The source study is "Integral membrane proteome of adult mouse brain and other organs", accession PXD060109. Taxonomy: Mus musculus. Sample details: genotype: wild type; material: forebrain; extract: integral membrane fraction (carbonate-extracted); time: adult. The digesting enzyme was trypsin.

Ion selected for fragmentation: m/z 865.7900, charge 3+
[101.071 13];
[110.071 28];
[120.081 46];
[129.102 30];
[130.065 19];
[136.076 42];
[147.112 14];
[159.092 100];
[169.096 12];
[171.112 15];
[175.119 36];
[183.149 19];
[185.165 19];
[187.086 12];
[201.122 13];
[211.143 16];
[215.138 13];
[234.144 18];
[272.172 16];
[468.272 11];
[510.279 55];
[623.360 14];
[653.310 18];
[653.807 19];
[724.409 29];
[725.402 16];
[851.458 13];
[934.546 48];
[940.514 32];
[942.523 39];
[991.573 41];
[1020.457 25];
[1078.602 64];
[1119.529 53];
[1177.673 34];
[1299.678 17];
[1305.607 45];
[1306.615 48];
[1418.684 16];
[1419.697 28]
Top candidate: ELTERFEDVWIVSGPLTLPHTR 99%
Modified residues: none
Intensity explained: 67%
Backbone bonds with an ion: 11 of 21
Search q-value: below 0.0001
Organism: Mus musculus
Observed mass: 2594.348 Da
Residues whose order the peaks leave open: E1-D8, P15-L16, P19-T21
Fragment annotation:
immonium H 110.071
immonium F 120.081
immonium W 159.092
y1 175.119
internal PL-CO 183.149
internal PL 211.143
a2 215.138
y4 510.279
y5 623.360
b10++ 653.310
b10++ 13C 653.807
y6 724.409
y8 934.546
y9 991.573
b8 1020.457
y10 1078.602
b9 1119.529
y11 1177.673
b10 1305.607
b10 13C 1306.615
b11 1418.684